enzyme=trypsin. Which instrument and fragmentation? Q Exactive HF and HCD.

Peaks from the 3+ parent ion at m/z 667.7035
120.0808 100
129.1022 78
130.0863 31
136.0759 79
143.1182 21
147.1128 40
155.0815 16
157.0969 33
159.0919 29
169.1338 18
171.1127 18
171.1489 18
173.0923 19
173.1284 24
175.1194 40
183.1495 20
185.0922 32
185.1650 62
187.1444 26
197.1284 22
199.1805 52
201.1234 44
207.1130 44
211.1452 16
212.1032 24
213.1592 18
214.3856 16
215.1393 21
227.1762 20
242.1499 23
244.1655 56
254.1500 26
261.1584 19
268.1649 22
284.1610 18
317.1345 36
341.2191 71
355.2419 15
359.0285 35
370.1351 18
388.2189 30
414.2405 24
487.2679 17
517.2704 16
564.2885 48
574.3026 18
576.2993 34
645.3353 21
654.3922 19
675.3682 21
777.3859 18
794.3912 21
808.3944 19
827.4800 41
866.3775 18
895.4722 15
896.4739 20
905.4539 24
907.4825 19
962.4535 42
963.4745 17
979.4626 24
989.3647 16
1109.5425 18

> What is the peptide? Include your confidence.
VIGNKPGLLFGPYAGWSPK
Posterior probability: 99%
Could also be: -

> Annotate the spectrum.
120.0808 immonium F, 129.1022 y(1)-H2O, 130.0863 y(1)-NH3, 136.0759 immonium Y, 147.1128 y(1), 157.0969 y(3)-H2O^2, 159.0919 immonium W, 185.1650 a(2), 213.1592 b(2), 244.1655 y(2), 268.1649 internal PGL, 517.2704 y(4), 574.3026 y(5), 645.3353 y(6), 808.3944 y(7), 905.4539 y(8), 1109.5425 y(10)

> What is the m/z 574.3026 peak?
m/z 574.3026: y(5), the last 5 residues (GWSPK), charge 1+.